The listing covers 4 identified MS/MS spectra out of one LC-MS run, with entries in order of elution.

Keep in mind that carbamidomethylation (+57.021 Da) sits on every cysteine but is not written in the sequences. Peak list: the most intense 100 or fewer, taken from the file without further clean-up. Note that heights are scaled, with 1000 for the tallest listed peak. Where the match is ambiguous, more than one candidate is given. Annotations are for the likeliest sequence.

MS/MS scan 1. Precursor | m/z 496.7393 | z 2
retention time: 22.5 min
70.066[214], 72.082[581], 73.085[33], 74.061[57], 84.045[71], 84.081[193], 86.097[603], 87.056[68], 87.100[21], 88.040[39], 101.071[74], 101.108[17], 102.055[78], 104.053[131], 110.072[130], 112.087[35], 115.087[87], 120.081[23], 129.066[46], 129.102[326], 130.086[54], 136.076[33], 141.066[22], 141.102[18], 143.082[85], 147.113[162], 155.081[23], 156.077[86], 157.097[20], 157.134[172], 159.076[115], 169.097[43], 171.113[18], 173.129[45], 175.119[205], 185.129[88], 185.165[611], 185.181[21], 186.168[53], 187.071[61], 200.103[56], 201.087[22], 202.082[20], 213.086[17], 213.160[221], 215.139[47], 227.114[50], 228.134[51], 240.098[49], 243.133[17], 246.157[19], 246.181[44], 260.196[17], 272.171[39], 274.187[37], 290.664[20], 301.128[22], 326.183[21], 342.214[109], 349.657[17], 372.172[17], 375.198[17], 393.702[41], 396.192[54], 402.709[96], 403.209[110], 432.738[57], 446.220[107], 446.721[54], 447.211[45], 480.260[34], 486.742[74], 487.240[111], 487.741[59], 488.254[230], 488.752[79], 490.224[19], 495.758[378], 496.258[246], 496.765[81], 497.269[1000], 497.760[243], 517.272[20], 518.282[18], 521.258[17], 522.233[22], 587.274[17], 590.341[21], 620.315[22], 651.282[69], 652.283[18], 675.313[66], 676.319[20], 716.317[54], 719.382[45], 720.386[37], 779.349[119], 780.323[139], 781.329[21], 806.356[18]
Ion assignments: [(175.12, "y1"), (246.16, "y2"), (375.20, "y3"), (522.23, "y4"), (651.28, "y5"), (780.32, "y6"), (447.21, "y7^2"), (213.16, "b2"), (587.27, "y5-64"), (716.32, "y6-64"), (185.17, "a2"), (72.08, "immonium V"), (84.05, "immonium E-18"), (86.10, "immonium L/I"), (102.06, "immonium E"), (104.05, "immonium M"), (112.09, "immonium R-17"), (73.09, "immonium V iso1"), (87.10, "immonium L/I iso1"), (186.17, "a2 iso1"), (652.28, "y5 iso1"), (781.33, "y6 iso1")]
Call: VLEEM[+15.9949]EAR
Chance of being right: 98%

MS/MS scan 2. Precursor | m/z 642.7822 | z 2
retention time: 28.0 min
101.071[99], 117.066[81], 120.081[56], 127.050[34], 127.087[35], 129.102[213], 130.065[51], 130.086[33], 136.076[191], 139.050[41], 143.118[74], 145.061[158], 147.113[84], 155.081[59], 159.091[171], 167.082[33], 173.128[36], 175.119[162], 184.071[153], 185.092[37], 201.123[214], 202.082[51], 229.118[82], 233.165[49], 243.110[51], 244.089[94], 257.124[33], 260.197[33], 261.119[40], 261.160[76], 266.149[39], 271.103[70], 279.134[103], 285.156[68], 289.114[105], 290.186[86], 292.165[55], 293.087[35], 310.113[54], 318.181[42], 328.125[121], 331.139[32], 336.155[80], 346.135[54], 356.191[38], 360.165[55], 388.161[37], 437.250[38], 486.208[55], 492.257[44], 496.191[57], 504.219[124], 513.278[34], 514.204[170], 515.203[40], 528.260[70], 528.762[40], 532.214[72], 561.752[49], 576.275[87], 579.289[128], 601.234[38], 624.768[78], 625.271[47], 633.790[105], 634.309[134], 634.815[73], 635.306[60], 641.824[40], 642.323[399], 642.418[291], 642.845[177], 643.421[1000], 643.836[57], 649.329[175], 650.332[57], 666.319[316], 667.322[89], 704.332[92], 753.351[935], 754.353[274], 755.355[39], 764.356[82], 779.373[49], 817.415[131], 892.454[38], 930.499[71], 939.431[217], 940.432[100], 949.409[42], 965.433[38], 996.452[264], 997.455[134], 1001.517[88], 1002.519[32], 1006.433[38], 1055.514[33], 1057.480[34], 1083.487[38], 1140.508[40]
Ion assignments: [(279.13, "y2"), (336.16, "y3"), (965.43, "y8"), (360.17, "b6^2"), (949.41, "b8"), (1006.43, "b9"), (704.33, "y6-18")]
Call: TSMNERETGM[+15.9949]L
Chance of being right: 90%

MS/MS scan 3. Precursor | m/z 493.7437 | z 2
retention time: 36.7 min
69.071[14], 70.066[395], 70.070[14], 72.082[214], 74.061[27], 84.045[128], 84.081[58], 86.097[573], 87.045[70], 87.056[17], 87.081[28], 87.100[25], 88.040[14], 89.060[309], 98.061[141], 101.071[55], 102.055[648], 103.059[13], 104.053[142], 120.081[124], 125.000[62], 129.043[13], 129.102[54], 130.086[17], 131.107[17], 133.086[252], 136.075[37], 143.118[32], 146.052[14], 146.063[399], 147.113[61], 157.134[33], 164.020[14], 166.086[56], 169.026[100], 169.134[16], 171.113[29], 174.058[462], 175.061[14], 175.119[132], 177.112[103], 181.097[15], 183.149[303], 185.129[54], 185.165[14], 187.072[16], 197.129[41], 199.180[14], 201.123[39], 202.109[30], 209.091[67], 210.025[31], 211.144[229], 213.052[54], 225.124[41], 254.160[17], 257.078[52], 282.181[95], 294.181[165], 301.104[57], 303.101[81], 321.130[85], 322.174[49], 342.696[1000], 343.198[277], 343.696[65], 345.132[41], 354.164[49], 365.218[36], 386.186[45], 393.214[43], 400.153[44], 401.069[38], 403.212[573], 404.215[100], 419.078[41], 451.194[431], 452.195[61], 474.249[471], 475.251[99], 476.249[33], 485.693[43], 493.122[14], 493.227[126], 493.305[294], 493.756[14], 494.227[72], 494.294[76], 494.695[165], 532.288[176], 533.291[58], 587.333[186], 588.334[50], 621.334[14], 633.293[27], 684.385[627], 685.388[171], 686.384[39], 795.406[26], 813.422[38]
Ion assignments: [(175.12, "y1"), (403.21, "y3"), (474.25, "y4"), (587.33, "y5"), (684.39, "y6"), (342.70, "y6^2"), (813.42, "y7"), (174.06, "b1"), (303.10, "b2"), (400.15, "b3"), (386.19, "y3-17"), (146.06, "a1"), (157.13, "int LA-28"), (183.15, "int PL-28"), (185.13, "int LA"), (211.14, "int PL"), (282.18, "int PLA"), (70.07, "immonium P"), (84.05, "immonium E-18"), (86.10, "immonium L/I"), (102.06, "immonium E"), (104.05, "immonium M"), (103.06, "immonium E iso1"), (175.06, "b1 iso1"), (343.20, "y6^2 iso1"), (404.22, "y3 iso1"), (475.25, "y4 iso1"), (588.33, "y5 iso1"), (685.39, "y6 iso1")]
Call: [+42.0106]-MEPLAPMR
Chance of being right: 99%

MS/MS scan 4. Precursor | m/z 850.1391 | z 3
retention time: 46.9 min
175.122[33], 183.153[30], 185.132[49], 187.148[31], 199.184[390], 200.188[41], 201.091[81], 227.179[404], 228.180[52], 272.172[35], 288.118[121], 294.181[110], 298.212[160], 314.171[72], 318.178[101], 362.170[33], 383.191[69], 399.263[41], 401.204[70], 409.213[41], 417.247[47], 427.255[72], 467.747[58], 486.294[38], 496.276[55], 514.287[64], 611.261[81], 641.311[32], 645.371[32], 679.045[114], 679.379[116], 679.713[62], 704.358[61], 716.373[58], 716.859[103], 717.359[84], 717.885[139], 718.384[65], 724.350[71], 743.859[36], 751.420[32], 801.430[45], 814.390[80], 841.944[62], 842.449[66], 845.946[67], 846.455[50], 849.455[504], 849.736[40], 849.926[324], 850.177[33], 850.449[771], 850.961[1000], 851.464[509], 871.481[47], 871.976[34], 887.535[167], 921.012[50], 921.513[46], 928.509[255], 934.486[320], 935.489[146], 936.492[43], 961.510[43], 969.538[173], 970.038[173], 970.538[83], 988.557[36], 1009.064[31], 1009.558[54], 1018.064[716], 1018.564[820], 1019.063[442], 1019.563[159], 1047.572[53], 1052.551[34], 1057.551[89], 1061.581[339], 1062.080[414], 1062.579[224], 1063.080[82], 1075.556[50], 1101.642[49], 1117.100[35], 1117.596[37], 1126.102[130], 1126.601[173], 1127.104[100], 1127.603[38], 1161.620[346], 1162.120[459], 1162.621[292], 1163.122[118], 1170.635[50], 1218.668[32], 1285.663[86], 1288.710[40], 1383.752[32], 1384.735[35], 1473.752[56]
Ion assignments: [(294.18, "y2"), (611.26, "y5"), (724.35, "y6"), (934.49, "y8"), (467.75, "y8^2"), (1047.57, "y9"), (1288.71, "y11"), (921.01, "y16^2"), (969.54, "y17^2"), (1018.06, "y18^2"), (1061.58, "y19^2"), (1126.10, "y20^2"), (1161.62, "y21^2"), (298.21, "b3"), (427.26, "b4"), (514.29, "b5"), (751.42, "b14^2"), (1009.06, "y18-18^2"), (1009.56, "y18-17^2"), (1117.10, "y20-18^2"), (496.28, "b5-18"), (399.26, "a4"), (486.29, "a5"), (288.12, "int AES"), (314.17, "int LAE"), (401.20, "int LAES"), (641.31, "int PIISDD"), (921.51, "y16^2 iso1"), (935.49, "y8 iso1"), (936.49, "y8 iso2"), (970.04, "y17^2 iso1"), (970.54, "y17^2 iso2"), (1018.56, "y18^2 iso1"), (1019.06, "y18^2 iso2"), (1019.56, "y18^2 iso3"), (1062.08, "y19^2 iso1"), (1062.58, "y19^2 iso2"), (1063.08, "y19^2 iso3"), (1117.60, "y20-18^2 iso1"), (1126.60, "y20^2 iso1"), (1127.10, "y20^2 iso2"), (1127.60, "y20^2 iso3"), (1162.12, "y21^2 iso1"), (1162.62, "y21^2 iso2"), (1163.12, "y21^2 iso3")]
Call: ILAESPPPARLDIQLPIISDDFK
Chance of being right: 99%
Apparently also in the isolation window: VKEDENVPFLLVGNK (2+), giving y3 318.18, y4 417.25, b7 814.39, y8 887.54, b12 1383.75, y13 1473.75

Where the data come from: The sample under study is from Homo sapiens. The study asks which vesicles human TRIM72 binds when it is overexpressed in cells. Strep-tagged human TRIM72 was expressed in HEK293T cells and affinity purified, and the microvesicle-containing size exclusion fraction was profiled by proteomics, followed by gene ontology analysis. There is one run and no group comparison. Sample conditions: strain: HEK293T; material: TRIM72-bound microvesicle fraction (size exclusion chromatography); genotype: overexpression of 2xStrep-tagged human TRIM72; time: 48 h after transfection; extract: streptactin affinity purification and size exclusion fraction, FASP digest. The peptides come from proteins digested with trypsin. Instrument used: Q Exactive. Fragmentation used: HCD.